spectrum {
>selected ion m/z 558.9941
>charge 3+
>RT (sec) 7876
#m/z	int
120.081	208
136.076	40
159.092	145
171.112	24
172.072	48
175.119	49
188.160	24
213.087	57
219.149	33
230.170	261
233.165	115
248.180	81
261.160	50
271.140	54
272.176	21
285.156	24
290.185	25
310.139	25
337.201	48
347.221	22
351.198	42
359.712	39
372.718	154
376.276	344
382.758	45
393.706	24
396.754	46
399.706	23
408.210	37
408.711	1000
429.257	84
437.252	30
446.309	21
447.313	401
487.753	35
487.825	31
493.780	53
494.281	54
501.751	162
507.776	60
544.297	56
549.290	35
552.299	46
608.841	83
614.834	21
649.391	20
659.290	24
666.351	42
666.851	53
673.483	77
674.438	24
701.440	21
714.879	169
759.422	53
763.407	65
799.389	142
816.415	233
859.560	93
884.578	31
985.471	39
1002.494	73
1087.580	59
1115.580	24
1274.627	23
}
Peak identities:
y1 376.276
y2 447.313
y4 673.483
y5 859.560
b4^2 351.198
b5 816.415
b5^2 408.711
b6 1002.494
b6^2 501.751
b7 1115.580
b8^2 614.834
b5-NH3 799.389
b5-H2O^2 399.706
b6-NH3 985.471
b7-H2O^2 549.290
a7 1087.580
immonium W 159.092
intact tag 230.170
Interpretation: [+229.1629]-RNNSDWLLAK[+229.1629], 98%
Mods: a TMT 6/10/11-plex tag on the N-terminus and a TMT 6/10/11-plex tag on K10 | Elemental formula: C69[13C]8H125N19[15N]2O20 | Share of listed intensity explained: 57% | Bond coverage: 6 of 9 | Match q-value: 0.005 | Observed mass: 1673.960 Da

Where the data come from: The sample was sourced from Homo sapiens. Conditions of this sample: material: lung tissue; clinical group: never-smoker lung adenocarcinoma without EGFR or ALK alteration; extract: tryptic peptides, high-pH reversed-phase fraction, global proteome; fraction: 11. Digest: trypsin. Fragment spectra were generated by HCD and measured on Q Exactive.